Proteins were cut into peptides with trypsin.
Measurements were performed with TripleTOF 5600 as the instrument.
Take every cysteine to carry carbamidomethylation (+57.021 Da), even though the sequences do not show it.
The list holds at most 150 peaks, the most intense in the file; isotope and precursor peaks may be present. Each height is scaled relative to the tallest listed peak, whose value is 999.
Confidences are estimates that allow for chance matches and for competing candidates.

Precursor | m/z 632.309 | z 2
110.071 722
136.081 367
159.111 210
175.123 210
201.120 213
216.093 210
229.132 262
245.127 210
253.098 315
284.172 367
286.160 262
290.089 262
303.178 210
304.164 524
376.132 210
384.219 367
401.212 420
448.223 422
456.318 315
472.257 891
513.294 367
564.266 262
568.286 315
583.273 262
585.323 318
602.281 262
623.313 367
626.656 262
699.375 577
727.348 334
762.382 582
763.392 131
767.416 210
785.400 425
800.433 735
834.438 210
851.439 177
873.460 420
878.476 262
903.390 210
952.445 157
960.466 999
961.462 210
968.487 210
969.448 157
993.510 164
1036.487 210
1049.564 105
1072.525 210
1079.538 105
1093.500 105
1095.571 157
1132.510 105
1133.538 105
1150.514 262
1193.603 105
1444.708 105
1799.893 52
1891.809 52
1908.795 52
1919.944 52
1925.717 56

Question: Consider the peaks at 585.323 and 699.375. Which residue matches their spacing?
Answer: A residue mass of 114.043, that of asparagine (N), matches the observed gap of 114.052.

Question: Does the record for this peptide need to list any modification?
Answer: Yes. Reportable: oxidation to kynurenine on W2.

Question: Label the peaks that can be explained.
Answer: 401.212 (y3 +PER); 472.257 (y4 +A); 585.323 (y5 +L); 699.375 (y6 +N); 800.433 (y7 +T); 1150.514 (y9 +W(kyn)C); 304.164 (b2 +IW(kyn)); 960.466 (b8); 1132.510 (y9-H2O); 286.160 (b2-H2O); 623.313 (p-H2O++); 961.462 (b8 isotope)

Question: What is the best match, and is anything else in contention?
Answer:
* IW(kyn)CTNLAPER (prob. 0.90)

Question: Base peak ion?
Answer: The peak at m/z 960.466 is b8: the first 8 residues (IWCTNLAP), charge 1+.

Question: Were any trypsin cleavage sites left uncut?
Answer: None were missed.

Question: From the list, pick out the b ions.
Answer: b2 and b8.